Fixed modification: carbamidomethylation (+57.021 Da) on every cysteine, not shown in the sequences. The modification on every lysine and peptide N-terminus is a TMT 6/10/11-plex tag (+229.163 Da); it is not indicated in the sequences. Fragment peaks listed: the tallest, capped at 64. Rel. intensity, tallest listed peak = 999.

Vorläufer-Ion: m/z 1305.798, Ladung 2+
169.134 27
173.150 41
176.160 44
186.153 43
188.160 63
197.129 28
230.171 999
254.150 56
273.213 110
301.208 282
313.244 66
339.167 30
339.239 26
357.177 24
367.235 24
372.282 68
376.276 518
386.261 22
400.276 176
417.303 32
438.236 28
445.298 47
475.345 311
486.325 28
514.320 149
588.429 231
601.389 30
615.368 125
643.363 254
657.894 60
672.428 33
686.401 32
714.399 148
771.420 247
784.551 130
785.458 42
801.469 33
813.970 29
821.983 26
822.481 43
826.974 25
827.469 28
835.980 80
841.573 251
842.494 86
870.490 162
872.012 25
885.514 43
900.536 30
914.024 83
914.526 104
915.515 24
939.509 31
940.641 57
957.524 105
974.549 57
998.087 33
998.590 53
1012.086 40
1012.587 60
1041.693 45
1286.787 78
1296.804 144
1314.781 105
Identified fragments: y1 +K = 376.276 | y2 +V = 475.345 | y3 +I = 588.429 | y5 +PV = 784.551 | y6 +G = 841.573 | y7 +V = 940.641 | y8 +T = 1041.693 | y11 +PSA = 1296.804 | b1 +A = 301.208 | b2 +V = 400.276 | b3 +N = 514.320 | b4 +E = 643.363 | b5 +A = 714.399 | b6 +G = 771.420 | b7 +V = 870.490 | b8 +S = 957.524 | b9 +K = 1314.781 | b12^2 +PSA = 785.458 | b13^2 +T = 835.980 | b14^2 +V = 885.514 | b15^2 +G = 914.024 | b17^2 +PV = 1012.086 | b8-H2O = 939.509 | b13-H2O^2 = 826.974 | b13-NH3^2 = 827.469 | a1 = 273.213 | a2 = 372.282 | a3 = 486.325 | a4 = 615.368 | a5 = 686.401 | a7 = 842.494 | a9 = 1286.787 | internal PV-CO = 169.134 | internal PV = 197.129 | internal VGP = 254.150 | internal EAGV = 357.177 | internal GPVI = 367.235 | internal SK-CO = 417.303 | internal SK = 445.298 | internal GVSK = 601.389 | tag ion = 230.171 | b15^2+i = 914.526 | b17^2+i = 1012.587
Ranking:
1. AVNEAGVSKPSATVGPVIVK, 0.99
PTMs: only the fixed ones
Elemental formula: C109[13C]12H207N26[15N]3O33
Matched intensity: 87%
Bond coverage: 16 of 19
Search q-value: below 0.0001
Protein: Titin (Ttn, A2ASS6)
Protein positions: 17882-17901
Precursor neutral mass: 2609.581 Da

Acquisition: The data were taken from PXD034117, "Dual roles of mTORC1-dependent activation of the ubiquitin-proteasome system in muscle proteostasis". Sample species: Mus musculus. Sample details: material: skeletal muscle. The protease here was trypsin. The data come from Q Exactive HF.